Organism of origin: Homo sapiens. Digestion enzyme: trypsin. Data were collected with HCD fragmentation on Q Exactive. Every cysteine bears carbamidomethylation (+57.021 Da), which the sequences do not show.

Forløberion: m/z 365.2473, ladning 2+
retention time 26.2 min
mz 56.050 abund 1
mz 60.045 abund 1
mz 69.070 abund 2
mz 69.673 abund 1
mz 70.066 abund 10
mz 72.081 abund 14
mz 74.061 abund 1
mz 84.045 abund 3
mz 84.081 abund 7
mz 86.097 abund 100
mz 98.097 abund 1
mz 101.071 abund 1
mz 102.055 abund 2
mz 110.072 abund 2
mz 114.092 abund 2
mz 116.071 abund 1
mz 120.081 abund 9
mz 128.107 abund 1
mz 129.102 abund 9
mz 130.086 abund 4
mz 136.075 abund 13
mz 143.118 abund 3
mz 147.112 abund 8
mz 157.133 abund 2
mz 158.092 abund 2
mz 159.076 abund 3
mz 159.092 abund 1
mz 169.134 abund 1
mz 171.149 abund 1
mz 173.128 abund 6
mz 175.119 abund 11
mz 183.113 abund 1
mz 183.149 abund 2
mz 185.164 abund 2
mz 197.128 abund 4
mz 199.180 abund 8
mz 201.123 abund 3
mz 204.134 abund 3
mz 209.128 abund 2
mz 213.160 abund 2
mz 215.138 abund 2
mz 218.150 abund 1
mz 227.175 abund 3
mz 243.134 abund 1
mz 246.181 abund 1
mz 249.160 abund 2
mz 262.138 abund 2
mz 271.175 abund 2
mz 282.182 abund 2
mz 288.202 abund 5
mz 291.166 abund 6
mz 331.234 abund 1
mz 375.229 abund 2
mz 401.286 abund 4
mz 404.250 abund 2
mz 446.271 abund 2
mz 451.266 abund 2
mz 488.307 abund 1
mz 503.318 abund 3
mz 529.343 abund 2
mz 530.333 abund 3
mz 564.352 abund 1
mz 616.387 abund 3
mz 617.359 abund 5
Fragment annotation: 147.112 (y1 +K) | 204.134 (y2 +G) | 291.166 (y3 +S) | 404.250 (y4 +L) | 503.318 (y5 +V) | 227.175 (b2 +IL) | 129.102 (y1-H2O) | 130.086 (y1-NH3) | 199.180 (a2) | 173.128 (int LS-CO) | 183.113 (int LS-H2O) | 185.164 (int LV-CO) | 201.123 (int LS) | 213.160 (int LV) | 60.045 (S immonium) | 72.081 (V immonium) | 84.081 (K-NH3 immonium) | 86.097 (L/I immonium)
Leading candidate: ILVLSGK
Reliability: probable, 95%
Chemical formula: C34H64N8O9 | Theoretical neutral mass: 728.4796 Da | Precursor error: +0.6 ppm | Observed mass: 728.480 Da